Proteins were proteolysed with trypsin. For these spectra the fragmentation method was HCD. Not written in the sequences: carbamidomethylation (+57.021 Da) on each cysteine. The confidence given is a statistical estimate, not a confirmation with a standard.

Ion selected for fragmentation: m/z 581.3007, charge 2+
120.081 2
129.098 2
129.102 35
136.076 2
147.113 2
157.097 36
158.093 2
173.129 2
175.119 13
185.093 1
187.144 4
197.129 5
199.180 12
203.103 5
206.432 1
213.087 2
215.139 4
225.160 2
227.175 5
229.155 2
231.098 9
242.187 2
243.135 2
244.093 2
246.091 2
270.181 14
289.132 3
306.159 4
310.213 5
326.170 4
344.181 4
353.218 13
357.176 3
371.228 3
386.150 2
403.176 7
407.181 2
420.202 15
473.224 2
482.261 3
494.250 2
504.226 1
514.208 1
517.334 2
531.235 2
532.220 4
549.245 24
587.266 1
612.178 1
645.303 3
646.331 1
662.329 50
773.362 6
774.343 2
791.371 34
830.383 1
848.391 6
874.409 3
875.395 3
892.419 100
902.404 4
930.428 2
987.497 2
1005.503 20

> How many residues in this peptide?
9 residues long.

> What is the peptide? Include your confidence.
#1 [+43.0058]-LITEIENMR - 0.99

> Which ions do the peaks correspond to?
129.10	a1+
157.10	b1+
158.09	y1-NH3+
175.12	y1+
187.14	internal IT-CO
197.13	internal IT-H2O
203.10	internal TE-CO
213.09	internal TE-H2O
215.14	internal IT
231.10	internal TE
242.19	a2+
243.14	internal EI
244.09	internal EN
246.09	internal NM
270.18	b2+
289.13	y2-NH3+
306.16	y2+
326.17	internal ITE-H2O
344.18	internal ITE
353.22	b3-H2O+
357.18	internal IEN
371.23	b3+
403.18	y3-NH3+
420.20	y3+
473.22	internal TEIE
482.26	b4-H2O+
494.25	y8-H2O++
531.24	y4-H2O+
532.22	y4-NH3+
549.25	y4+
645.30	y5-NH3+
662.33	y5+
773.36	y6-H2O+
774.34	y6-NH3+
791.37	y6+
874.41	y7-H2O+
875.40	y7-NH3+
892.42	y7+
1005.50	y8+

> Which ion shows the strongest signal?
At m/z 892.419: y7+, corresponding to the last 7 residues (TEIENMR), charge 1+.